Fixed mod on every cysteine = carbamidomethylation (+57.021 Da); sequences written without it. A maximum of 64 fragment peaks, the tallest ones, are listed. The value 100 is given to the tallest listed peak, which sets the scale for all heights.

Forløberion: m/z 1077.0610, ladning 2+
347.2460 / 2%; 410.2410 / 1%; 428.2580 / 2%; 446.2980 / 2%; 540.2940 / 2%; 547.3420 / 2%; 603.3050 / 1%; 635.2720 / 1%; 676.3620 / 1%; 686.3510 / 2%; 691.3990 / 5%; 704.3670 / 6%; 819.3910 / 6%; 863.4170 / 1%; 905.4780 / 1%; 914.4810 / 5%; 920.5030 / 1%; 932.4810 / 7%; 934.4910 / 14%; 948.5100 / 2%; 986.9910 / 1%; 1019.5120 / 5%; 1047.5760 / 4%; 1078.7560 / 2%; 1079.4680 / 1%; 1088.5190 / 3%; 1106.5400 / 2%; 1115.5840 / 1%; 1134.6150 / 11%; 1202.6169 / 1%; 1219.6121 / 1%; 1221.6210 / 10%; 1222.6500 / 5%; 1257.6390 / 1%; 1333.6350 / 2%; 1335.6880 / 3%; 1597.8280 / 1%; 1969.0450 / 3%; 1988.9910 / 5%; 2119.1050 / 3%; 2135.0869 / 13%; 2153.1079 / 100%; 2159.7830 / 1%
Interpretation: ALATAEFDLSSINEGSTVTVK [99%]
PTMs: none
Share of listed intensity explained: 77%
Bonds covered: 10 of 20
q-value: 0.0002
Order not fixed by the main ion series: A1-A5, E6-F7, N13-E14, G15-S16, V18-K21
Labelled peaks: 446.2980 y_4; 547.3420 y_5 +T; 691.3990 y_7 +GS; 934.4910 y_9 +NE; 1047.5760 y_10 +I; 1134.6150 y_11 +S; 1221.6210 y_12 +S; 863.4170 y_16^2+; 428.2580 b_5; 704.3670 b_7 +EF; 819.3910 b_8 +D; 932.4810 b_9 +L; 1019.5120 b_10 +S; 1106.5400 b_11 +S; 1219.6121 b_12 +I; 410.2410 b_5-H2O; 686.3510 b_7-H2O; 1088.5190 b_11-H2O; 1988.9910 b_20-H2O; 2153.1079 precursor

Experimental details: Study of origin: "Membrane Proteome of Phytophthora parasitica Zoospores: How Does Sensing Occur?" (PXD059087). Sample origin: Phytophthora nicotianae. Experimental condition: material: zoospore flagella membrane fraction; time: zoospore stage; medium: V8 liquid medium, then 2% water agar for 7 days, zoospores released in water; extract: membrane-enriched (Mem-PER), SDS-PAGE gel band in-gel tryptic digest. Proteolysis was carried out with trypsin. Acquisition instrument: timsTOF Pro.